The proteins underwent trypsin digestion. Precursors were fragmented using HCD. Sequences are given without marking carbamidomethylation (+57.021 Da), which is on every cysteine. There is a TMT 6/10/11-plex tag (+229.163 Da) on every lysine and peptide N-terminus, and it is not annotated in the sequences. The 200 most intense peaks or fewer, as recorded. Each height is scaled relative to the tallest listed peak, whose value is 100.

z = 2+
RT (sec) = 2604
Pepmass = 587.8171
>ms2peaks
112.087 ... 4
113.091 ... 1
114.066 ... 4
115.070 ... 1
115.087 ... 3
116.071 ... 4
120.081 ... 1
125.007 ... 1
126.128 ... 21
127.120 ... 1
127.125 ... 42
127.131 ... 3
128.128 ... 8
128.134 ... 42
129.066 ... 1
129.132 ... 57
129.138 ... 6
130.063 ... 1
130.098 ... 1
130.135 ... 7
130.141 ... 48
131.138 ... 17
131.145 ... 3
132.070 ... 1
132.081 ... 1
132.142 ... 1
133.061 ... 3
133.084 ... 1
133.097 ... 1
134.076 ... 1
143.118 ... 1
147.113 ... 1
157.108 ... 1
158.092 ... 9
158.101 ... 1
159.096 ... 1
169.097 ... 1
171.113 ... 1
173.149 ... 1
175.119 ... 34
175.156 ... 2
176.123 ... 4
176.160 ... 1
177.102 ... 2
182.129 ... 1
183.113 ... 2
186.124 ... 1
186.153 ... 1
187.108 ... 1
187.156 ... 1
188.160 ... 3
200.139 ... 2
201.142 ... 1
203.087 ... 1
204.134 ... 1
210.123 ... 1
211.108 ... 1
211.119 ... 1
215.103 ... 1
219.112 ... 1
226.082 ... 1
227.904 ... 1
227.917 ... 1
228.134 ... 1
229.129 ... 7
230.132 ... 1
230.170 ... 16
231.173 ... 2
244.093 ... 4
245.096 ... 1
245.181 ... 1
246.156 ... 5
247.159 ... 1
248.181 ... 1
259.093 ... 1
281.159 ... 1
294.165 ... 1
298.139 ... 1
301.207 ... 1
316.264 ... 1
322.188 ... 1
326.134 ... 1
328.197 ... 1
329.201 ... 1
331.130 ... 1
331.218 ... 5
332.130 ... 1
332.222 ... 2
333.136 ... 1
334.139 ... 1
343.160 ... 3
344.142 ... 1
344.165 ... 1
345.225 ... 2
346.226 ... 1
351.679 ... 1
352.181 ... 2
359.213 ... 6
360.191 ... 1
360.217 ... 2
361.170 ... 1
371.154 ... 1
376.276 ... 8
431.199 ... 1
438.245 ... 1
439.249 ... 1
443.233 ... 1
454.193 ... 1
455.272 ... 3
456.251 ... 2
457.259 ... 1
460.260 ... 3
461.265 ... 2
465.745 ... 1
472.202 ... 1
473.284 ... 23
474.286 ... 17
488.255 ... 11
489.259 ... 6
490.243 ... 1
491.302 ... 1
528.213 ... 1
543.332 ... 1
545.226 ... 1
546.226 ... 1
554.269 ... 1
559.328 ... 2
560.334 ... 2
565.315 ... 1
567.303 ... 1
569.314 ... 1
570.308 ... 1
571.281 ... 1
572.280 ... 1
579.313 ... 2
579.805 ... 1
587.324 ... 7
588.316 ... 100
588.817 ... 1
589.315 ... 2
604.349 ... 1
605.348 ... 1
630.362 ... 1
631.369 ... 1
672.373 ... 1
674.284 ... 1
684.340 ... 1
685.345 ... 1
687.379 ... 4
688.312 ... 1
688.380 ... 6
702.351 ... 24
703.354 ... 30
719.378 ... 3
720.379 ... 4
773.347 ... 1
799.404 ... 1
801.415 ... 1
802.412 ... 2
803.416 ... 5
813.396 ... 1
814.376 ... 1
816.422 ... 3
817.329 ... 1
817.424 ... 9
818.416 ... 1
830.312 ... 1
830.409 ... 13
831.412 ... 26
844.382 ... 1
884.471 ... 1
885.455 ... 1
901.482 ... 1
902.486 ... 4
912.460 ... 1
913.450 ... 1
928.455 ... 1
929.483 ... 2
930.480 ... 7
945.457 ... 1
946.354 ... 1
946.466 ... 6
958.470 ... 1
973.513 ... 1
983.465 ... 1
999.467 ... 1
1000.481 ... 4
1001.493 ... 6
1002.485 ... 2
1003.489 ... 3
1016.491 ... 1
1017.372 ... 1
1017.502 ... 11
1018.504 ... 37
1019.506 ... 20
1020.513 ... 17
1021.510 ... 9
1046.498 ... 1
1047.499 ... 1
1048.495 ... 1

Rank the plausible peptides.
1. EEVDQVAR: very high

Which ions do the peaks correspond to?
Imm-R-NH3	112.087
Imm-R-NH3 isotope	113.091
reporter	126.128
reporter	127.120
reporter	127.125
reporter	127.131
reporter	128.128
reporter	128.134
reporter	129.132
reporter	129.138
reporter	130.135
reporter	130.141
reporter	131.138
reporter	131.145
y1-H2O	157.108
y1-NH3	158.092
y1-NH3 isotope	159.096
y1	175.119
y1 isotope	176.123
y2-NH3	229.129
y2-NH3 isotope	230.132
cleaved tag	230.170
cleaved tag isotope	231.173
y2	246.156
y2 isotope	247.159
int EVD-H2O	326.134
y3-NH3	328.197
a1	331.218
a1 isotope	332.222
int VDQ	343.160
int EVD	344.142
int VDQ isotope	344.165
y3	345.225
y3 isotope	346.226
b1	359.213
b1 isotope	360.217
y4-H2O	455.272
a2	460.260
a2 isotope	461.265
int EVDQ	472.202
y4	473.284
b2	488.255
b2 isotope	489.259
a3	559.328
b3-H2O	569.314
y5-NH3	571.281
b4-H2O	684.340
y6	687.379
b4	702.351
a5	802.412
y7	816.422
b5	830.409
a6	901.482
b6-NH3	912.460
b6	929.483